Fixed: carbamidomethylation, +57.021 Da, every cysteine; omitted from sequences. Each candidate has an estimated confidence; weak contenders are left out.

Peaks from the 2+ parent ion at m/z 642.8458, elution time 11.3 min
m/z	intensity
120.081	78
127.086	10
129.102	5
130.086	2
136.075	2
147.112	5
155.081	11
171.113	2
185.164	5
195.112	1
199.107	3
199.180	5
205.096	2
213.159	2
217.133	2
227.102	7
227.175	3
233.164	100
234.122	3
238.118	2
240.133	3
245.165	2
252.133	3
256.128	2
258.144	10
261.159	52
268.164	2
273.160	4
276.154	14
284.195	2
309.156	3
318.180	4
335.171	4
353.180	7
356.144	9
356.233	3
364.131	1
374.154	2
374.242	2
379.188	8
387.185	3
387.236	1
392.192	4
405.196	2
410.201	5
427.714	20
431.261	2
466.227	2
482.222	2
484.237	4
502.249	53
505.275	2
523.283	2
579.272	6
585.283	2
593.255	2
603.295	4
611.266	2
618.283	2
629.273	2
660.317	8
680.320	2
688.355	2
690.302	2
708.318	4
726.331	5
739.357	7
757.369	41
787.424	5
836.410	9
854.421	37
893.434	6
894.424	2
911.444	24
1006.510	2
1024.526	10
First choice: FLLGPPGTPEEK
Match confidence: very strong, 99%
Other contenders: -
Formula: C60H93N13O18
Calculated mass: 1283.6762 Da
Error: +0.7 ppm
Share of listed intensity explained: 89%
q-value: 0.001
Specificity: one end was not made by the enzyme
Stretches of unproven order: F1-L2
Assigned peaks: y1 (147.112); y2 (276.154); y3 (405.196); y4 (502.249); y5 (603.295); y6 (660.317); y7 (757.369); y7²⁺ (379.188); y8 (854.421); y8²⁺ (427.714); y9 (911.444); y10 (1024.526); b2 (261.159); b3 (374.242); b4 (431.261); y1-H2O (129.102); y1-NH3 (130.086); y2-H2O (258.144); y3-H2O (387.185); y4-H2O (484.237); y5-H2O (585.283); y7-H2O (739.357); y8-H2O (836.410); y9-H2O (893.434); y9-NH3 (894.424); y10-H2O (1006.510); b3-H2O (356.233); a2 (233.164); internal GP-CO (127.086); internal GP (155.081); internal LG (171.113); internal PP (195.112); internal TP (199.107); internal LL-CO (199.180); internal PE (227.102); internal LL (227.175); internal PGT-H2O (238.118); internal GPP (252.133); internal PGT (256.128); internal LGP (268.164); internal LLG (284.195); internal GPPG (309.156); internal PPGT (353.180); internal PEE (356.144); internal PGTPE (482.222); internal PPGTPE (579.272); internal PGTPEE (611.266); imm(F) (120.081)

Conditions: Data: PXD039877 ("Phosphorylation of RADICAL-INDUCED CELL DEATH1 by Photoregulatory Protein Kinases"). Source species: Arabidopsis thaliana. Recorded for this sample: material: recombinant GST-RCD1 protein; treatment: in vitro kinase assay with GST-PPK4; extract: TiO2 phosphopeptide enrichment. For digestion, trypsin was used. Mass spectrometer Q Exactive HF, fragmentation HCD.